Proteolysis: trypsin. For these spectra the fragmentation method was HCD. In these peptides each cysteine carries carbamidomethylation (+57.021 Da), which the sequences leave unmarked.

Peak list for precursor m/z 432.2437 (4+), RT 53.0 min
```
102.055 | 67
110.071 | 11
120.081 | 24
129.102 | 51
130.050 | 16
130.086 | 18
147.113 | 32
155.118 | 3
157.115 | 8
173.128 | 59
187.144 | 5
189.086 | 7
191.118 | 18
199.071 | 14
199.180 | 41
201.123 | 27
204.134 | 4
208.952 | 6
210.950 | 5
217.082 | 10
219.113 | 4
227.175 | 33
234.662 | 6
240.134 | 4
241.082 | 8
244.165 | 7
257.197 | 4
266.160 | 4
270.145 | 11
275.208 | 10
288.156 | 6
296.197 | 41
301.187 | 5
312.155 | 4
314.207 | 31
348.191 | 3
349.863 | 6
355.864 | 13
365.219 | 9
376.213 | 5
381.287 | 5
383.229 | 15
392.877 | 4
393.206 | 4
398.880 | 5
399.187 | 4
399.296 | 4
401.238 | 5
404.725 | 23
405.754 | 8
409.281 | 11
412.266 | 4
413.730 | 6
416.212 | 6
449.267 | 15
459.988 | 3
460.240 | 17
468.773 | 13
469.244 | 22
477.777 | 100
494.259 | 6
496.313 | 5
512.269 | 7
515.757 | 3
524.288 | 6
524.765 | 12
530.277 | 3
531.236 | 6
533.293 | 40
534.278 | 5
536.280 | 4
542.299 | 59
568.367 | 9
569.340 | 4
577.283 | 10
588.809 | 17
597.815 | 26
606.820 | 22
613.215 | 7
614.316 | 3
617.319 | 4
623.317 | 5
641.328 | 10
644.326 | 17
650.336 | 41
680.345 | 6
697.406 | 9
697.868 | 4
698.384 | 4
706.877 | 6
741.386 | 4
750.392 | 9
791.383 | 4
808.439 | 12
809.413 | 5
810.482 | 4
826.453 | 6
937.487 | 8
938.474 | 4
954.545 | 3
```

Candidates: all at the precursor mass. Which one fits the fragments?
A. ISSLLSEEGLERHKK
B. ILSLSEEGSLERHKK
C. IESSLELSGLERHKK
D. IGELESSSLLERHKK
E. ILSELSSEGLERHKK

Answer: B
Count the b and y ions that match: 11 for A, 16 for B, 10 for C, 7 for D and 12 for E.

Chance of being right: 99%
Ions assigned: imm E = 102.055, imm H = 110.071, y1-18 = 129.102, y1-17 = 130.086, y1 = 147.113, internal-LS-28 = 173.128, internal-SE-28 = 189.086, internal-SE-18 = 199.071, a2 = 199.180, internal-LS = 201.123, internal-SE = 217.082, b2 = 227.175, y2-18 = 257.197, internal-HK = 266.160, internal-SLS-18 = 270.145, y2 = 275.208, internal-SLS = 288.156, b3-18 = 296.197, b3 = 314.207, internal-LSLS = 401.238, y6^2 = 405.754, b4-18 = 409.281, y3 = 412.266, y7^2 = 449.267, y8-18^2 = 468.773, y8^2 = 477.777, b5-18 = 496.313, y9-18^2 = 533.293, y9^2 = 542.299, y4 = 568.367, y10-18^2 = 597.815, y10^2 = 606.820, y11-18^2 = 641.328, y11^2 = 650.336, y5 = 697.406, y12-18^2 = 697.868, y12^2 = 706.877, y13-18^2 = 741.386, y13^2 = 750.392, y8 = 954.545